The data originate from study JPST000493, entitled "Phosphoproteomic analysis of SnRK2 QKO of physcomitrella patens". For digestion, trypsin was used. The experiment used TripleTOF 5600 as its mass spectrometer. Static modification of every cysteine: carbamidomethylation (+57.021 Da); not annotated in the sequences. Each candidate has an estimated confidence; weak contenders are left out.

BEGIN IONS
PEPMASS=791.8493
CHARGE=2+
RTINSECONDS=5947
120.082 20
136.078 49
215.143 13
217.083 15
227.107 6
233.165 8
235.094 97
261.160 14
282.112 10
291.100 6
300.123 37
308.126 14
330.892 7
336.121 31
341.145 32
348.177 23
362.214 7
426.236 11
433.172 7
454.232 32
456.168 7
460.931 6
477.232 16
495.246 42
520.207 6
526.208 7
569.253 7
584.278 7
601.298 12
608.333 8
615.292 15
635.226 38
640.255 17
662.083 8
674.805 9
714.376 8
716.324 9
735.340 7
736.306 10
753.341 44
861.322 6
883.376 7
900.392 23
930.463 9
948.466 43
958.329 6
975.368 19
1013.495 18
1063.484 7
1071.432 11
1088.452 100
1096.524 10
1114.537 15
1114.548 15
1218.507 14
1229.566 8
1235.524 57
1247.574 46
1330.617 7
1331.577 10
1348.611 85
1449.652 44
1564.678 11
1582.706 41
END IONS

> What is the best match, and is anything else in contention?
#1 DGYPSDPENIFLTD (prob. 0.99)

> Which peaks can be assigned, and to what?
235.094 → y2+
348.177 → y3+
495.246 → y4+
608.333 → y5+
948.466 → y8+
1063.484 → y9+
1247.574 → y11+
336.121 → b3+
433.172 → b4+
520.207 → b5+
635.226 → b6+
861.322 → b8+
975.368 → b9+
1088.452 → b10+
1235.524 → b11+
1348.611 → b12+
1449.652 → b13+
217.083 → y2-H2O+
477.232 → y4-H2O+
930.463 → y8-H2O+
1229.566 → y11-H2O+
958.329 → b9-NH3+
1071.432 → b10-NH3+
1218.507 → b11-NH3+
1330.617 → b12-H2O+
1331.577 → b12-NH3+
308.126 → a3+
233.165 → int IF-CO
261.160 → int IF
341.145 → int PEN
454.232 → int PENI
601.298 → int PENIF
640.255 → int PSDPEN
120.082 → imm(F)
136.078 → imm(Y)